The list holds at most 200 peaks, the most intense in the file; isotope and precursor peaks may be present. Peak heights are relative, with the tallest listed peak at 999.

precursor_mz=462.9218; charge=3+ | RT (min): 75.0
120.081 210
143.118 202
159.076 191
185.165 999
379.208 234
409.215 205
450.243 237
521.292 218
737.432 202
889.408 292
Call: DALRPALEAAGFR
Assignment confidence: probable
Chemical formula: C61H99N19O18; Bonds covered: 4 of 12; Neutral mass: 1385.744 Da; Residues the ladder does not order: D1-L7, G11-R13
Peaks accounted for: imm. F (120.081), a(2) (159.076), y(3) (379.208), y(8)-NH3++ (409.215), y(4) (450.243), y(5) (521.292), b(7) (737.432)

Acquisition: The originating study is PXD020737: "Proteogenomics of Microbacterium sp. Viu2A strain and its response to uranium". Sampled organism(s): Microbacterium sp. Conditions of this sample: strain: Viu2A. The digest was prepared with trypsin. The mass spectrometer was Q Exactive HF.